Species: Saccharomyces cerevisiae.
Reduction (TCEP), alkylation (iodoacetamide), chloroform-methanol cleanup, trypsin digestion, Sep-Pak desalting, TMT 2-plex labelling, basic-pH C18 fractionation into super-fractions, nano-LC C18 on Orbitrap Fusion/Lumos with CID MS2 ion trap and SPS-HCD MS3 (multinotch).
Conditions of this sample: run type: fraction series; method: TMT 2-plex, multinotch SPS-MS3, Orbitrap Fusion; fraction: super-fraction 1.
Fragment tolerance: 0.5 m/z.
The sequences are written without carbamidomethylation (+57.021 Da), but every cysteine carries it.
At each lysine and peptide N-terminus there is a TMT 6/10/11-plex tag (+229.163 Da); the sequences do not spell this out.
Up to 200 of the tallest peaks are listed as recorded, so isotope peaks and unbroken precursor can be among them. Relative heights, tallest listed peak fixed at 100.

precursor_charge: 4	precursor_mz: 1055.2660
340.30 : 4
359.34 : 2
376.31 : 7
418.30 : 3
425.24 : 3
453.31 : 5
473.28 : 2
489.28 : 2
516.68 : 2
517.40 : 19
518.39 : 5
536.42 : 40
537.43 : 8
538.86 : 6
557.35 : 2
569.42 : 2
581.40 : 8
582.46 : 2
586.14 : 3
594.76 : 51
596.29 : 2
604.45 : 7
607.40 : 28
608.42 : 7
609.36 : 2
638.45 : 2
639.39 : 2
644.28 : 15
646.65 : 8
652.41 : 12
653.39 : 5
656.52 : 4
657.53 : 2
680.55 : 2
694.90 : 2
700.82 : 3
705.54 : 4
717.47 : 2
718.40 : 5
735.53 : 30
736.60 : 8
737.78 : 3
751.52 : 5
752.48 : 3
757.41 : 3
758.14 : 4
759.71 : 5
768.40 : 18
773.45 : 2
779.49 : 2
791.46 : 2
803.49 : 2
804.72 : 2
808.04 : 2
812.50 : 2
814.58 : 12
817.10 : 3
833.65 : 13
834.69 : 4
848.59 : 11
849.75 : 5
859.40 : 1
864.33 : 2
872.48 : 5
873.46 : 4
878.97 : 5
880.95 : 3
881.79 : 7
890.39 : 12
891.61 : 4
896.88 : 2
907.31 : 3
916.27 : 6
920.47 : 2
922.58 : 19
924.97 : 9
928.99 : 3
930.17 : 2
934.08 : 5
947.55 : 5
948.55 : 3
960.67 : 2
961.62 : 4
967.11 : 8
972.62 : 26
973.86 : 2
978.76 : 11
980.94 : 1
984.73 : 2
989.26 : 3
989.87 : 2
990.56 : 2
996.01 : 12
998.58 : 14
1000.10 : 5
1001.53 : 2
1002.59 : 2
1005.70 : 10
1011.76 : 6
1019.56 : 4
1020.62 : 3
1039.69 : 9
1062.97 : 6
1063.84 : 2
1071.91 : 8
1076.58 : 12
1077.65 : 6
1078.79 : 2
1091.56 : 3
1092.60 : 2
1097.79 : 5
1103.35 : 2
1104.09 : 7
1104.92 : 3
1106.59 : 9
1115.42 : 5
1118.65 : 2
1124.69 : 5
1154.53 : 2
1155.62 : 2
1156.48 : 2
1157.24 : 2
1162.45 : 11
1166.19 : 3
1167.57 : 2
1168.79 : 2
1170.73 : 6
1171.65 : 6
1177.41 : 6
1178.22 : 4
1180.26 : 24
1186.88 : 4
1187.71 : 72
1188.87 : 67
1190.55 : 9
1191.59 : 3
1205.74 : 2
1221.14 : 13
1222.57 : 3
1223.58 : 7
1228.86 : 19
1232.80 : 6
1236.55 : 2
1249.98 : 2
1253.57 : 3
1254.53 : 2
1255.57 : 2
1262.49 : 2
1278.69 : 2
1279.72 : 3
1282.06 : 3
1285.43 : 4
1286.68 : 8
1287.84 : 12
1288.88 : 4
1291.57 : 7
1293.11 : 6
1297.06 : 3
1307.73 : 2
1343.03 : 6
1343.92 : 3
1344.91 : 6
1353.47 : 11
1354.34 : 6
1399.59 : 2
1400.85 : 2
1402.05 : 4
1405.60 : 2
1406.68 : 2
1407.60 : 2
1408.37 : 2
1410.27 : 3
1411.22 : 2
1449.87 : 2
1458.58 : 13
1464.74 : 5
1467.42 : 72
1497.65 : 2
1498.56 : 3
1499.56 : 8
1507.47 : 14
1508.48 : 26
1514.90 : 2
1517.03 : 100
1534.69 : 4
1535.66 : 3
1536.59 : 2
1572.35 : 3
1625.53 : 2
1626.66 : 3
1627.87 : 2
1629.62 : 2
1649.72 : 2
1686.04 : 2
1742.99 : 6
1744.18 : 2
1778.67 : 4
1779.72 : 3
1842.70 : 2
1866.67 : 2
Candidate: STVSTQNENTNEDESFESFSELNLVPELIQACK (prob. 99%)
Mods: only the fixed ones | Molecular formula: C174[13C]8H287N43[15N]2O67S | Mass error: -0.4 ppm | Residues the ladder does not order: S1-T2, T10-E17, S18-L22, N23-L24, P26-E27
Assignments: 376.31 (y1); 536.42 (y2); 607.40 (y3); 735.53 (y4); 848.59 (y5); 961.62 (y6); 1187.71 (y8); 594.76 (y8++); 1286.68 (y9); 644.28 (y9++); 418.30 (b2); 517.40 (b3); 604.45 (b4); 705.54 (b5); 833.65 (b6); 947.55 (b7); 1076.58 (b8); 1190.55 (b9); 1071.91 (b17++); 1353.47 (b22++); 718.40 (y4-NH3); 1170.73 (y8-NH3); 1287.84 (b21-H2O++); 1507.47 (b25-H2O++); 537.43 (y2 13C); 608.42 (y3 13C); 736.60 (y4 13C); 834.69 (b6 13C); 849.75 (y5 13C); 948.55 (b7 13C); 1077.65 (b8 13C); 1188.87 (y8 13C); 1191.59 (b9 13C)